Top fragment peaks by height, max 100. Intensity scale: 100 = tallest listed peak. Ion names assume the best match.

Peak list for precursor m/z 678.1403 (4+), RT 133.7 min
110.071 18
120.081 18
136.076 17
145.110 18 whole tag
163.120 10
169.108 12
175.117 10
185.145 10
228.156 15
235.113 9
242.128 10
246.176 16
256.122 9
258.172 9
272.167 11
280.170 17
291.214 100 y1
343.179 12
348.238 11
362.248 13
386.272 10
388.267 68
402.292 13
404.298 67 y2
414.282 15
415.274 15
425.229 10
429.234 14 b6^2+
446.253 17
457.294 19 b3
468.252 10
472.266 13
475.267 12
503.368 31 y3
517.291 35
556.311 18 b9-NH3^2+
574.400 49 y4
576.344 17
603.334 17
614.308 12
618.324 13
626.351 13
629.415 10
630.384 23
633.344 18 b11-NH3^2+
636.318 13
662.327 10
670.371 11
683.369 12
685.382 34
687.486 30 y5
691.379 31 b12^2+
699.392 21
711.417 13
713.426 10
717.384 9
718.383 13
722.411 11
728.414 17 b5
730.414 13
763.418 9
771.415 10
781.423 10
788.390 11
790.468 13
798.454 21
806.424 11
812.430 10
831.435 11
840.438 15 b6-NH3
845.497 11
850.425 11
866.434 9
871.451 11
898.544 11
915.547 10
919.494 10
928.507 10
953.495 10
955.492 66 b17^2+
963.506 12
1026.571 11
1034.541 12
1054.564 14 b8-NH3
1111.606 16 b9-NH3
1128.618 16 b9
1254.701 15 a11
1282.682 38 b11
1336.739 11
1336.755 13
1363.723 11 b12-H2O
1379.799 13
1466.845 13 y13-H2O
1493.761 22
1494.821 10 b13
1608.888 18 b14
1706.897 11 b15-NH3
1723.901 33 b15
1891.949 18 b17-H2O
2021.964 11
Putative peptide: (+144.10)-RVGRDEITGPGVLNDADIIAVLK(+144.10)
Certainty: almost certain
Lower-ranked matches: n/a
Modifications: an iTRAQ 4-plex tag on the N-terminus and an iTRAQ 4-plex tag on K23 | Chemical formula: C113[13C]6H205N33[15N]2O36 | Calculated mass: 2708.5428 Da | Precursor mass error: -4.0 ppm | Explained intensity: 41% | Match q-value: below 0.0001 | From protein: DNA-directed RNA polymerase subunit beta (rpoB, B5ELX2) | Protein positions: 417-439 | Taxon: Acidithiobacillus ferrooxidans | Precursor neutral mass: 2708.532 Da | Residues the ladder does not order: R1-G3, R4-D5, I7-G9, P10-G11, A16-D17

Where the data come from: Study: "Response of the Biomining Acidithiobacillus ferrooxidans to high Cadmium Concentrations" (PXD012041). Origin (species): Acidithiobacillus ferrooxidans ATCC 53993. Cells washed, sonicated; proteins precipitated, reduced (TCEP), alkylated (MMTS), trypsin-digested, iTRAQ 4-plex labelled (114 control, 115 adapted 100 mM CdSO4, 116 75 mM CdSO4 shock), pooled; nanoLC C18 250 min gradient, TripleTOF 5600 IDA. Sample details: strain: ATCC 53993; material: cells; itraq mix: control (114), adapted to 100 mM CdSO4 (115), 60 min shock in 75 mM CdSO4 (116). Proteins were digested with trypsin. Mass spectrometer used: TripleTOF 5600.